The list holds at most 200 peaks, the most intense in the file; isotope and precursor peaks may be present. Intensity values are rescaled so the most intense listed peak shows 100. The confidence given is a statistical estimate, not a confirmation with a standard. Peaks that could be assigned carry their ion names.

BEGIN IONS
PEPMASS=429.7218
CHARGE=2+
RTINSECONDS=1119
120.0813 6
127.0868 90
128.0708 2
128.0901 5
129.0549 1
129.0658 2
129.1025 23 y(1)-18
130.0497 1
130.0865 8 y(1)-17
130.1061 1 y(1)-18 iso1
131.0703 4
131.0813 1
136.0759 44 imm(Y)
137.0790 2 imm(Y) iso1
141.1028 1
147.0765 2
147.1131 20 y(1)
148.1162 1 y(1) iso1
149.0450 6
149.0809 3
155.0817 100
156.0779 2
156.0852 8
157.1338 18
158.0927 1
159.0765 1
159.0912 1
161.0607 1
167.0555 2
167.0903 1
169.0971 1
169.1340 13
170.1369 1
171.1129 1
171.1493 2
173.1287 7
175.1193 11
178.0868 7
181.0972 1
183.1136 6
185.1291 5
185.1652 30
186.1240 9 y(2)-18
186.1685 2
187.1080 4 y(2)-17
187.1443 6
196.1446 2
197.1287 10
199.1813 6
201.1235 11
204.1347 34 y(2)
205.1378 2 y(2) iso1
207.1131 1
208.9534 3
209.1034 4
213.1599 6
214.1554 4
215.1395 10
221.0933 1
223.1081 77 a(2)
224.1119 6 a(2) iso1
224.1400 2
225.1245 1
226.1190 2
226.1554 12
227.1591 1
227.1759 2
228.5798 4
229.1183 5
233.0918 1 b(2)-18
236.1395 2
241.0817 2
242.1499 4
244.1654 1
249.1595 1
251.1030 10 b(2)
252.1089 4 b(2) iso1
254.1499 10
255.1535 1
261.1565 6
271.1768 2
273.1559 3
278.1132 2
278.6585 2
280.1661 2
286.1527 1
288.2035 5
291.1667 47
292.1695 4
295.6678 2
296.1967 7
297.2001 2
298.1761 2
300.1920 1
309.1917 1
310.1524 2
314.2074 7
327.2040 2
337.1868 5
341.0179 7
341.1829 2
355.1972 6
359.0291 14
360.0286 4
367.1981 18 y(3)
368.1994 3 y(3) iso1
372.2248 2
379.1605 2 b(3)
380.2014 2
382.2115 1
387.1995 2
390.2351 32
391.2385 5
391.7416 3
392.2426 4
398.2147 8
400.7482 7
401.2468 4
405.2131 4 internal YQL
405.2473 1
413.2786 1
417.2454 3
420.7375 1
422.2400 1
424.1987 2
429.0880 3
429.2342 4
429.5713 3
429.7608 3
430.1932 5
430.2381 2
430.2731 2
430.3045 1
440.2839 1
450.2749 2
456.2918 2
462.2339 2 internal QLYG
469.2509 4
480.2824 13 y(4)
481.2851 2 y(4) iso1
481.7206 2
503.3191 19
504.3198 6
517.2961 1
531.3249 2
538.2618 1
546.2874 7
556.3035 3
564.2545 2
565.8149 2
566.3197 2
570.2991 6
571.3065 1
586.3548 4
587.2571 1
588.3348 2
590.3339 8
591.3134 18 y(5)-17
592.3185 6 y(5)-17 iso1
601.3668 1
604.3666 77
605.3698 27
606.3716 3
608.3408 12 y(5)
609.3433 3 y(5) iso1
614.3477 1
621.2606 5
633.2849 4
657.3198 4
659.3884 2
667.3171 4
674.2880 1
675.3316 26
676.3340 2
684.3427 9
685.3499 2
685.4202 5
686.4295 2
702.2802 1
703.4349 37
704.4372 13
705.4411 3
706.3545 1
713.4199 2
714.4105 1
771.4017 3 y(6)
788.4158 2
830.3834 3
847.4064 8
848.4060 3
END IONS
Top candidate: SYQLYGK [almost certain, 99%]
Theoretical neutral mass: 857.4283 Da; Mass error: +0.8 ppm; Intensity explained: 24%; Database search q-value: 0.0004; From protein: Centrosome-associated protein 350 (CEP350, Q5VT06); Protein positions: 1072-1078; Species: Homo sapiens; Order taken from the database: none
Looks chimeric with: GPVTIVSGK [z=2] - b(2) at 155.08, b(3) at 254.15, y(3) at 291.17, b(4) at 355.20, y(4) at 390.24, y(5) at 503.32, y(6) at 604.37, y(7) at 703.43

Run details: Source species: Homo sapiens. Conditions of this sample: material: stress granule immunoprecipitate; genotype: FUS wild type; treatment: anti-GFP pull-down (GFP-G3BP1); stress: sodium arsenite 0.5 mM. The proteins had been digested by trypsin. The fragmentation method was HCD, and the measurements were made on Orbitrap Exploris 480.